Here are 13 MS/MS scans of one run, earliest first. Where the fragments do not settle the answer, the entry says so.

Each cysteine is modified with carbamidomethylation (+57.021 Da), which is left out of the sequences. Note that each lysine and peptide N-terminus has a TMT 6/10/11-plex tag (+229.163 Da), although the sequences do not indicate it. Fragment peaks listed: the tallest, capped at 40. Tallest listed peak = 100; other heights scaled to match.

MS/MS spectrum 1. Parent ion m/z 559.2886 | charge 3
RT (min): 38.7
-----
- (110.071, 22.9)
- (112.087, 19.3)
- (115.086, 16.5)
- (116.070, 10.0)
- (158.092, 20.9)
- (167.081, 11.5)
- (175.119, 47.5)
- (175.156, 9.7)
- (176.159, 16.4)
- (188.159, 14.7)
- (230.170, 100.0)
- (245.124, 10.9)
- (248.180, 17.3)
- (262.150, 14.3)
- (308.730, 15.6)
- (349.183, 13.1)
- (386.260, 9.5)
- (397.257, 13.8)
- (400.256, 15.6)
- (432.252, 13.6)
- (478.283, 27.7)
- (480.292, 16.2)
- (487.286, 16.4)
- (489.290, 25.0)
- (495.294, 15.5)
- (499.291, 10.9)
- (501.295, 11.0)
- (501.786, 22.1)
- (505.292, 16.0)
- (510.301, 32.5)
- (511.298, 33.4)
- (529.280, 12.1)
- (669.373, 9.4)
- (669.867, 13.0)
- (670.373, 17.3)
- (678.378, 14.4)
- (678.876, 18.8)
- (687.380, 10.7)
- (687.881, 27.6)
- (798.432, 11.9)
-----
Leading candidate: M[Oxidation]KESS[Phospho]PLSSR, probability 70%; or M[Oxidation]KES[Phospho]SPLSSR, probability 20%
Taxon: Homo sapiens
Precursor neutral mass: 1674.844 Da
Fragment ions (first sequence):
112.087	imm(R-NH3)
158.092	y1-NH3
175.119	y1
230.170	intact tag
245.124	y2-NH3
262.150	y2
349.183	y3
432.252	b3^2

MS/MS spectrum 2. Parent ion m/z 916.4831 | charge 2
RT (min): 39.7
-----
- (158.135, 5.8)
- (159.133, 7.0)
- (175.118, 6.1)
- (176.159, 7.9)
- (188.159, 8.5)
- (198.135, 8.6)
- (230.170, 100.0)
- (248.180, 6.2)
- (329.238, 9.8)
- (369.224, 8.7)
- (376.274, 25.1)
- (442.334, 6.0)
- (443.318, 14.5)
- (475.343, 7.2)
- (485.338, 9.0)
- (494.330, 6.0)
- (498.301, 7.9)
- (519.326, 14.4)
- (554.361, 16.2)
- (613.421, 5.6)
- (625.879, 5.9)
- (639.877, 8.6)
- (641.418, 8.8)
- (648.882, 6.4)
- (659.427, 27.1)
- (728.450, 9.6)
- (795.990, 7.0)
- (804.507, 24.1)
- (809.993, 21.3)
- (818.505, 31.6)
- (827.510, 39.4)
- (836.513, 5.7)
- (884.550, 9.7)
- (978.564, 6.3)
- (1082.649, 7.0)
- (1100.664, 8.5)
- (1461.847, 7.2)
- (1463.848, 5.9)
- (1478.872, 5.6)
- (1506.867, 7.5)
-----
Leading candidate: VRS[Phospho]PTRS[Phospho]PSVK, probability 90%; or VRS[Phospho]PTRSPS[Phospho]VK, probability 5%
Modified residues: phosphorylation on S3 and phosphorylation on S7
Precursor error: -0.4 ppm
Taxon: Homo sapiens
Precursor neutral mass: 1830.952 Da
Fragment ions (first sequence):
230.170	intact tag
329.238	b1
376.274	y1
475.343	y2
485.338	b2
554.361	b3-H3PO4
641.418	y4-H2O
659.427	y4
728.450	y5-H3PO4
884.550	y6-H3PO4
1082.649	y8-H3PO4

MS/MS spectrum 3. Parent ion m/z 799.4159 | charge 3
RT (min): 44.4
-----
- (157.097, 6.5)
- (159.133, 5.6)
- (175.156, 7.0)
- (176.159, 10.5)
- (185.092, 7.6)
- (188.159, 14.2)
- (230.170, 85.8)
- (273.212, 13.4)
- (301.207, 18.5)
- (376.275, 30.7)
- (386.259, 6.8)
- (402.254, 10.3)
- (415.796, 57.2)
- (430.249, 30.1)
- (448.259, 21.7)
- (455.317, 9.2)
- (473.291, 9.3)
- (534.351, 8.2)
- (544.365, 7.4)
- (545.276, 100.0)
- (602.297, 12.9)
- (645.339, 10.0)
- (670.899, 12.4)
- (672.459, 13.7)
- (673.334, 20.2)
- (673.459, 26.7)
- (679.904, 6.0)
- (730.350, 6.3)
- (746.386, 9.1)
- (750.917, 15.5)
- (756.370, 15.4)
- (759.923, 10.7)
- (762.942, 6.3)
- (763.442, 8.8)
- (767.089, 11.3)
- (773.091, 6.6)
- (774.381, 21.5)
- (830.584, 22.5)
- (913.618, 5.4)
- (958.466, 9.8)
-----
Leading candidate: AEDGATPSPSNET[Phospho]PKK, probability 95%
Modified residues: phosphorylation on T13
Precursor error: +0.8 ppm
Taxon: Homo sapiens
Precursor neutral mass: 2395.226 Da
Fragment ions:
157.097	internal PS-CO
185.092	internal PS
230.170	intact tag
273.212	a1
301.207	b1
376.275	y1
402.254	a2
415.796	y3^2
430.249	b2
455.317	internal PK
545.276	b3
602.297	b4
645.339	a5
670.899	y8-H3PO4^2
673.334	b5
746.386	a6
756.370	b6-H2O
762.942	y10-H3PO4^2
763.442	y10-H3PO4^2+i
774.381	b6
830.584	y3
913.618	y4-H3PO4
958.466	b8

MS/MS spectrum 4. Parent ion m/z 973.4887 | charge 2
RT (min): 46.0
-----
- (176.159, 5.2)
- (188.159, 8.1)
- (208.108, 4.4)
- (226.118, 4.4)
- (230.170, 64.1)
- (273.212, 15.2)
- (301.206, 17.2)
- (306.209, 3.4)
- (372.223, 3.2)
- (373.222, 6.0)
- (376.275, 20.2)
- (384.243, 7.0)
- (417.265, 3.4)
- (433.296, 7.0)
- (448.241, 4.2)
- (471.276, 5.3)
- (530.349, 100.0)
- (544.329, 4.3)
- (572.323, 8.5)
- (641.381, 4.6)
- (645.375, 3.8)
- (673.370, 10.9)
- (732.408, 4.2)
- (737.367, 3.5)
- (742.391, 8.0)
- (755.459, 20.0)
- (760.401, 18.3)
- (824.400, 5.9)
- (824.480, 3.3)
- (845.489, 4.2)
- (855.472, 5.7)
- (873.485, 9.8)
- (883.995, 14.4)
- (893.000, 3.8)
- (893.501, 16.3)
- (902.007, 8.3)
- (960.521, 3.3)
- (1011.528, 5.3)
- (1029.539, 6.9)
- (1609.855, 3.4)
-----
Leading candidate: AM[Oxidation]STTSISS[Phospho]PQPGK, probability 85%; or AM[Oxidation]STTSIS[Phospho]SPQPGK, probability 15%
Modified residues: oxidation on M2 and phosphorylation on S9
Precursor error: -0.3 ppm
Taxon: Homo sapiens
Precursor neutral mass: 1944.963 Da
Fragment ions (first sequence):
226.118	internal PQ
230.170	intact tag
273.212	a1
301.206	b1
376.275	y1
384.243	b2-CH4SO
433.296	y2
448.241	b2
471.276	b3-CH4SO
530.349	y3
572.323	b4-CH4SO
641.381	y4-NH3
673.370	b5-CH4SO
737.367	b5
755.459	y5
760.401	b6-CH4SO
824.400	b6
824.480	y6-H3PO4
873.485	b7-CH4SO
960.521	b8-CH4SO

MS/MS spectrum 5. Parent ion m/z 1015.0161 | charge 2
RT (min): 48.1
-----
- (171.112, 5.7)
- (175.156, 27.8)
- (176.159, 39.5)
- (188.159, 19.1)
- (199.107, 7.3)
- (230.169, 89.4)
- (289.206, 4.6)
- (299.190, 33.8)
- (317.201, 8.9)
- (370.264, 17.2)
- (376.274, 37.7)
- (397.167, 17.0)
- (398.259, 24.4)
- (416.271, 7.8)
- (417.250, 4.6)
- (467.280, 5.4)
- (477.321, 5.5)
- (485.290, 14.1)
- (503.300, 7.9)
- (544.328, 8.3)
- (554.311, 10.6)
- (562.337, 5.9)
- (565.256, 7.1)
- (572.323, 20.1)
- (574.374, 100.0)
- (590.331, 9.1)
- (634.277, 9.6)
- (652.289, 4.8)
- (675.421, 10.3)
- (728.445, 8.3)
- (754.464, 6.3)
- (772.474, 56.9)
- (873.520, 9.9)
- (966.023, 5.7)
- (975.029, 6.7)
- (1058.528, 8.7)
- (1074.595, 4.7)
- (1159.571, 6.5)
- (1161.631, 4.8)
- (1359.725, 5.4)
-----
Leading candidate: SVSS[Phospho]PTSSNTPTPTK, probability 55%; or S[Phospho]VSSPTSSNTPTPTK, probability 40%
Taxon: Homo sapiens
Precursor neutral mass: 2028.018 Da
Fragment ions (first sequence):
171.112	internal PT-CO
199.107	internal PT
230.169	intact tag
289.206	a1
317.201	b1
376.274	y1
398.259	b2-H2O
416.271	b2
477.321	y2
485.290	b3-H2O
503.300	b3
572.323	b4-H3PO4
574.374	y3
652.289	b4-H2O
675.421	y4
754.464	y5-H2O
772.474	y5
873.520	y6
966.023	parent-H3PO4^2
1058.528	b9-H3PO4
1074.595	y8
1159.571	b10-H3PO4
1161.631	y9
1359.725	y11

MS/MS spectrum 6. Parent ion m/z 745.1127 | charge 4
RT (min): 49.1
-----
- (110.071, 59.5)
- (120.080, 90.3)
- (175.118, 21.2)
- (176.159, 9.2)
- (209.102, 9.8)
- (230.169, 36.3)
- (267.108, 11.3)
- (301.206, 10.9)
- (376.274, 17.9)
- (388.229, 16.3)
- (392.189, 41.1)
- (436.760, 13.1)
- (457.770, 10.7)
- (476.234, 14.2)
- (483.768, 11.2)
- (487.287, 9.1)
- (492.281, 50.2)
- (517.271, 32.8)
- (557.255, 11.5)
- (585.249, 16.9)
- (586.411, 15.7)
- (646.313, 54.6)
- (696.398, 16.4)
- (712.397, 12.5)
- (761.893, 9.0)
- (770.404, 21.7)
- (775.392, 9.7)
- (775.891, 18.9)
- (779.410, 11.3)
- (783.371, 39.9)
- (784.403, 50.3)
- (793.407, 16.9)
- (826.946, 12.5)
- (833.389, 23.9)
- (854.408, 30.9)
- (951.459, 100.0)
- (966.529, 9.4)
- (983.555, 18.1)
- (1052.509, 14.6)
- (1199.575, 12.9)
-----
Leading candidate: RTSSPRS[Phospho]PPSSSEIFTPAHEENVR, probability 95%
Modified residues: phosphorylation on S7
Precursor error: -2.6 ppm
Taxon: Homo sapiens
Precursor neutral mass: 2976.422 Da
Fragment ions:
110.071	imm(H)
120.080	imm(F)
175.118	y1
209.102	internal AH
230.169	intact tag
267.108	internal HE
388.229	y3
392.189	y6^2
457.770	b6^2
476.234	y8^2
492.281	b7-H3PO4^2
517.271	y4
585.249	internal PPSSSE
646.313	y5
783.371	y6
784.403	b13-H3PO4^2
833.389	b13^2
854.408	y7
951.459	y8
983.555	b7-H3PO4
1052.509	y9
1199.575	y10

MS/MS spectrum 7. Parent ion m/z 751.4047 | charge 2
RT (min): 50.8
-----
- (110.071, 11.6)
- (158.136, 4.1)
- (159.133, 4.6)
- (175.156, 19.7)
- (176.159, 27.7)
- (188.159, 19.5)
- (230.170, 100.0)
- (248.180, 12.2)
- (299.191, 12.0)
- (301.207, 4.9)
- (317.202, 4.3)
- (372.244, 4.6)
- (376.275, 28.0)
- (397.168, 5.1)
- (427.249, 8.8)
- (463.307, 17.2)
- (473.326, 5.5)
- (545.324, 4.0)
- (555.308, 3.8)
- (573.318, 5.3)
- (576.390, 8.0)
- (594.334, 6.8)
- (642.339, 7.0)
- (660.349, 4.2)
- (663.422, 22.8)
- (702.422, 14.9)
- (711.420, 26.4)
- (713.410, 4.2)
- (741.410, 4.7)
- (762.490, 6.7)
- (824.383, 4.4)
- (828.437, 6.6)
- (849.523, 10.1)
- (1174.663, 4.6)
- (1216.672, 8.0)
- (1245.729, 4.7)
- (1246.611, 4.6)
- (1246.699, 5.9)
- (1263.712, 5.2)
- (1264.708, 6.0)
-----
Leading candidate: S[Phospho]QQSVSLSK, probability 90%; or SQQS[Phospho]VSLSK, probability 10%
Modified residues: phosphorylation on S1
Precursor error: -0.4 ppm
Taxon: Homo sapiens
Precursor neutral mass: 1500.795 Da
Fragment ions (first sequence):
230.170	intact tag
376.275	y1
397.168	b1
427.249	b2-H3PO4
463.307	y2
555.308	b3-H3PO4
576.390	y3
642.339	b4-H3PO4
663.422	y4
702.422	parent-H3PO4^2
741.410	b5-H3PO4
762.490	y5
828.437	b6-H3PO4
849.523	y6

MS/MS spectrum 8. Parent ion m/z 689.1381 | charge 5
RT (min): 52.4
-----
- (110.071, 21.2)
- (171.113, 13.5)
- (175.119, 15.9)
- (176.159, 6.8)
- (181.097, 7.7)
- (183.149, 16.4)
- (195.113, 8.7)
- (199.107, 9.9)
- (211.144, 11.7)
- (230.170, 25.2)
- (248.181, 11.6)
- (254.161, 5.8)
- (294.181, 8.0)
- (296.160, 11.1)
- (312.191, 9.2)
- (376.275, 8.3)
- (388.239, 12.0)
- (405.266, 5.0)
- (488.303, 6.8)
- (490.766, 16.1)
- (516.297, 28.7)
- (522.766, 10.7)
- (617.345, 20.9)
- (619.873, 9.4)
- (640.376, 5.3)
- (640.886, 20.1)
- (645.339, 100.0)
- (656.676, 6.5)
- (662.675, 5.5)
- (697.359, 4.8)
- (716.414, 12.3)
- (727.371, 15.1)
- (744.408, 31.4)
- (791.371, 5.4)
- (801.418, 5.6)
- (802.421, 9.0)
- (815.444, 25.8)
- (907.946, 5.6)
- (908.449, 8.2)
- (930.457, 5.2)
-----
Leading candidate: GTQEVAPPTPLTPTSHTANTS[Phospho]PRPVSGM[Oxidation]ER, probability 30%; or GTQEVAPPT[Phospho]PLTPTSHTANTSPRPVSGM[Oxidation]ER, probability 20%; or GTQEVAPPTPLT[Phospho]PTSHTANTSPRPVSGM[Oxidation]ER, probability 15%; or GTQEVAPPTPLTPTS[Phospho]HTANTSPRPVSGM[Oxidation]ER, probability 5%; or other, probability 30%
Precursor neutral mass: 3440.654 Da
Fragment ions (first sequence):
110.071	imm(H)
171.113	internal VA
175.119	y1
181.097	internal PT-H2O
183.149	internal PL-CO
195.113	internal PP
199.107	internal PT
211.144	internal PL
230.170	intact tag
254.161	internal PR
294.181	internal TPL-H2O
296.160	internal PPT
312.191	internal TPL
388.239	b2
488.303	a3
490.766	y9-CH4SO^2
516.297	b3
522.766	y9^2
617.345	a4
645.339	b4
716.414	a5
727.371	y7-CH4SO
744.408	b5
791.371	y7
815.444	b6

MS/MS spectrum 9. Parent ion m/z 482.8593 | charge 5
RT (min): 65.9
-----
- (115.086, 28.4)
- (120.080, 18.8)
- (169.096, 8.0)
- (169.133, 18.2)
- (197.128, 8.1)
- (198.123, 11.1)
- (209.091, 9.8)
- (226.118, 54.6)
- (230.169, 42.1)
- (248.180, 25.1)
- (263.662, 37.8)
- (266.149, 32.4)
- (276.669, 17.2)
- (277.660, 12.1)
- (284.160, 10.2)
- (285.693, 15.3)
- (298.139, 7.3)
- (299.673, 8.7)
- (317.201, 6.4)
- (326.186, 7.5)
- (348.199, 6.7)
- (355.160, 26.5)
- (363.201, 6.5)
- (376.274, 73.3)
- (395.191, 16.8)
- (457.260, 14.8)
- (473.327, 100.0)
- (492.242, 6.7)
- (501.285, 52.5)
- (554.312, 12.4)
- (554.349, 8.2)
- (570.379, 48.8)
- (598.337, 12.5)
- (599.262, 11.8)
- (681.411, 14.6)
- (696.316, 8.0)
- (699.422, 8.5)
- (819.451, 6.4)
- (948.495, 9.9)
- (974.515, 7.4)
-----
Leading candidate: STT[Phospho]PPPAEPVSLPQEPPK, probability 45%; or ST[Phospho]TPPPAEPVSLPQEPPK, probability 40%
Taxon: Homo sapiens
Precursor neutral mass: 2409.260 Da
Fragment ions (first sequence):
169.096	internal PA
169.133	internal PV-CO
197.128	internal PV
198.123	internal PQ-CO
226.118	internal PQ
230.169	intact tag
266.149	internal PPA
284.160	internal PVS
285.693	y3^2
298.139	internal PAE
317.201	b1
355.160	internal PQE
363.201	internal PPPA
376.274	y1
395.191	internal PPAE
473.327	y2
492.242	internal PPPAE
501.285	b3-H3PO4
554.312	y8-NH3^2
570.379	y3
598.337	b4-H3PO4
599.262	b3
681.411	y4-H2O
696.316	b4
699.422	y4

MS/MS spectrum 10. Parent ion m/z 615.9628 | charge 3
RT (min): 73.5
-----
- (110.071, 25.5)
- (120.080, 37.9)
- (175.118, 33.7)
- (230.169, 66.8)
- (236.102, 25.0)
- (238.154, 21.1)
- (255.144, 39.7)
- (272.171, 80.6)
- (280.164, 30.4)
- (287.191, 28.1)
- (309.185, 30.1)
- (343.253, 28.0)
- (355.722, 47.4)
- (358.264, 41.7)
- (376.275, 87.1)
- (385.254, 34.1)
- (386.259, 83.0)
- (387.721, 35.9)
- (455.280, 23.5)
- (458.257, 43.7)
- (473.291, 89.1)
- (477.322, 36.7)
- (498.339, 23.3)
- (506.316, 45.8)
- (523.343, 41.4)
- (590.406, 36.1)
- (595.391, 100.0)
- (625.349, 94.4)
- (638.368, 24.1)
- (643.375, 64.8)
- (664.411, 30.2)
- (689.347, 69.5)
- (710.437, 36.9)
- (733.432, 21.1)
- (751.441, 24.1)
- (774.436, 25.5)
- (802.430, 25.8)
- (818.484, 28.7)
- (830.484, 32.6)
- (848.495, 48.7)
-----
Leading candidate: GVSM[Oxidation]S[Phospho]LPSS[Phospho]PLLPR, probability 90%; or GVSM[Oxidation]S[Phospho]LPS[Phospho]SPLLPR, probability 5%
Modified residues: oxidation on M4, phosphorylation on S5 and phosphorylation on S9
Precursor error: -2.5 ppm
Taxon: Homo sapiens
Precursor neutral mass: 1844.867 Da
Fragment ions (first sequence):
175.118	y1
230.169	intact tag
255.144	y2-NH3
272.171	y2
287.191	b1
358.264	a2
385.254	y3
386.259	b2
455.280	b3-H2O
473.291	b3
498.339	y4
595.391	y5
664.411	y6-H3PO4
689.347	b5-H3PO4
751.441	y7-H3PO4
802.430	b6-H3PO4
848.495	y8-H3PO4

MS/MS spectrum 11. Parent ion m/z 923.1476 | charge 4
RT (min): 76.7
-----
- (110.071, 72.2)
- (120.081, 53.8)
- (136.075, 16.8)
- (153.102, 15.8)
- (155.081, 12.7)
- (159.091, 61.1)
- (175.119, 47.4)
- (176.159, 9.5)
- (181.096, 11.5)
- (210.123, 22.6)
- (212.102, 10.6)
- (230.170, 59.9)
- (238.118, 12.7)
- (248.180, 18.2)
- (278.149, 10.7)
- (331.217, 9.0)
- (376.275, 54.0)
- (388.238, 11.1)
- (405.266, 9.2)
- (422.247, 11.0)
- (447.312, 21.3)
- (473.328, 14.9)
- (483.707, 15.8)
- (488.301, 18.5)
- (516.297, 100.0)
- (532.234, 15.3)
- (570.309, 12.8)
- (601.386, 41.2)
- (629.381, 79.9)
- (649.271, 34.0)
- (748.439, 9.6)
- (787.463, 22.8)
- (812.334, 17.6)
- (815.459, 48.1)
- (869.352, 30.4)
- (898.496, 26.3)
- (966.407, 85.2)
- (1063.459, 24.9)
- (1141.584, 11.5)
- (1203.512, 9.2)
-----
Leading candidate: TGQIWPNDGEGAFHGDADGSFGT[Phospho]PPGYGCAADR, probability 80%; or TGQIWPNDGEGAFHGDADGS[Phospho]FGTPPGYGCAADR, probability 5%
Taxon: Homo sapiens
Precursor neutral mass: 3688.561 Da
Fragment ions (first sequence):
110.071	imm(H)
120.081	imm(F)
136.075	imm(Y)
155.081	internal PG
159.091	imm(W)
175.119	y1
181.096	y3^2
212.102	internal PN
230.170	intact tag
331.217	b1
388.238	b2
483.707	y9^2
488.301	a3
516.297	b3
532.234	y10^2
601.386	a4
629.381	b4
649.271	y6
787.463	a5
812.334	y7
815.459	b5
869.352	y8
966.407	y9
1063.459	y10
1141.584	b8
1203.512	y12-H3PO4

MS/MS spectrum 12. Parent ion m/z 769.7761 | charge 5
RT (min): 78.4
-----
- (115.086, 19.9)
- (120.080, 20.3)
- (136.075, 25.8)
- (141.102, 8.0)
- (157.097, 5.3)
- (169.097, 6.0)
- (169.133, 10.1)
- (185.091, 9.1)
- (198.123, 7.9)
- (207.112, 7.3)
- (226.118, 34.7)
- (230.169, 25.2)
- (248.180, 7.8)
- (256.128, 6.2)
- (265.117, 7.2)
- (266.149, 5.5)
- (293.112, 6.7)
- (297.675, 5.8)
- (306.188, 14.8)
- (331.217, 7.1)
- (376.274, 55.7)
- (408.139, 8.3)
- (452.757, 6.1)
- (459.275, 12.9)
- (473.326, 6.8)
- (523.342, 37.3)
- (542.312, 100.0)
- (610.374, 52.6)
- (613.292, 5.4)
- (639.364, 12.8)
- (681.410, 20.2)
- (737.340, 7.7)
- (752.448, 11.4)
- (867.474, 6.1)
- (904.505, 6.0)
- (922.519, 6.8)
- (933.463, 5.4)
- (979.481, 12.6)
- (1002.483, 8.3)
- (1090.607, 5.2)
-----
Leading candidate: TQT[Phospho]PPVSPAPQPTEERLPSS[Phospho]PVYEDAASFK, probability 55%; or TQT[Phospho]PPVSPAPQPTEERLPSSPVY[Phospho]EDAASFK, probability 15%; or TQT[Phospho]PPVSPAPQPTEERLPS[Phospho]SPVYEDAASFK, probability 15%; or TQT[Phospho]PPVSPAPQPT[Phospho]EERLPSSPVYEDAASFK, probability 10%
Taxon: Homo sapiens
Precursor neutral mass: 3843.844 Da
Fragment ions (first sequence):
120.080	imm(F)
136.075	imm(Y)
141.102	internal PA-CO
157.097	internal SP-CO
169.097	internal PA
185.091	internal SP
198.123	internal PQ-CO
226.118	internal PQ
230.169	intact tag
256.128	internal SPA
265.117	internal YE-CO
266.149	internal PAP
293.112	internal YE
331.217	b1
376.274	y1
408.139	internal YED
459.275	b2
523.342	y2
542.312	b3-H3PO4
610.374	y3
613.292	internal PTEER
639.364	b4-H3PO4
681.410	y4
737.340	b4
752.448	y5
867.474	y6
922.519	b7-H3PO4
933.463	b6
979.481	y7-NH3
1002.483	b7-H2O
1090.607	b9-H3PO4

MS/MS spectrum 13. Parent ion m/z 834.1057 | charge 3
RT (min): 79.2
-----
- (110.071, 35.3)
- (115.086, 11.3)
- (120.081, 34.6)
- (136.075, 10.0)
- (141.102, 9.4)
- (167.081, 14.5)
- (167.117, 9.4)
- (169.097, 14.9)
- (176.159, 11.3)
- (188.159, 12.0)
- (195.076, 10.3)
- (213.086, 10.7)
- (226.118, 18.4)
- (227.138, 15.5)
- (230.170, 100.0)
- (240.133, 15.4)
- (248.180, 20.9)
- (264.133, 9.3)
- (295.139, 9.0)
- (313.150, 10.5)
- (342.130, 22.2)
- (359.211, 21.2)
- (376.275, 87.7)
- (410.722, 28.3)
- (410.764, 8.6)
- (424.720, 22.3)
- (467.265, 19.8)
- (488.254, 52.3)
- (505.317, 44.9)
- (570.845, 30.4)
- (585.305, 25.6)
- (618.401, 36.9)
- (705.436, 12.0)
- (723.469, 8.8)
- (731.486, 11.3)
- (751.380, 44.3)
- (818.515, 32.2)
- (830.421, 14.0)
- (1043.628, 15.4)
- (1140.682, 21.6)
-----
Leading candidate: EEPPS[Phospho]PIEATPPQSLLEK, probability 99%
Modified residues: phosphorylation on S5
Precursor error: +1.5 ppm
Taxon: Homo sapiens
Precursor neutral mass: 2499.295 Da
Fragment ions:
226.118	internal PQ
230.170	intact tag
295.139	internal PQS-H2O
313.150	internal PQS
359.211	b1
376.275	y1
488.254	b2
505.317	y2
570.845	y8^2
585.305	b3
618.401	y3
731.486	y4
751.380	b5-H3PO4
818.515	y5
1043.628	y7
1140.682	y8

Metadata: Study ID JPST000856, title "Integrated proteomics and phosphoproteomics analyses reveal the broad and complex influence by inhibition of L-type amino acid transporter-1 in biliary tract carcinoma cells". The sample is from Homo sapiens. Digestion: trypsin. Instrument = Q Exactive.